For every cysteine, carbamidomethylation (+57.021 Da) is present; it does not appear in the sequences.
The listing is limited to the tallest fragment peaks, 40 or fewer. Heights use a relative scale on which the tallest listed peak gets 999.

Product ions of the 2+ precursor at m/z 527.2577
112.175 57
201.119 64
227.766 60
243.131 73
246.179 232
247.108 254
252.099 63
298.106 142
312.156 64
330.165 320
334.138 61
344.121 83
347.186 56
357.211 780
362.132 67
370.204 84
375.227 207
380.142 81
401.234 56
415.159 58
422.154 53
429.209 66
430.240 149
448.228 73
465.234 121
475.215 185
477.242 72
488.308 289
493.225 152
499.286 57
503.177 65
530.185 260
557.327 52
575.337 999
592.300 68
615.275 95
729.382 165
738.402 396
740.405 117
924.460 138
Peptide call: EGEYSIEVK
Assignment confidence: 99%
Modified residues: none | Chemical formula: C46H72N10O18 | Theoretical neutral mass: 1052.5026 Da | Intensity explained: 61% | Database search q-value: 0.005
Peak labels: 246.179 -> y2; 298.106 -> b3-H2O; 312.156 -> internal SIE-H2O; 330.165 -> internal SIE; 357.211 -> y3-H2O; 362.132 -> internal EYS-H2O; 375.227 -> y3; 380.142 -> internal EYS; 488.308 -> y4; 493.225 -> internal EYSI; 557.327 -> y5-H2O; 575.337 -> y5; 738.402 -> y6; 924.460 -> y8

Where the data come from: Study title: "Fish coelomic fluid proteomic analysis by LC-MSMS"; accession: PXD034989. Digestion enzyme: trypsin. The instrument was timsTOF Pro.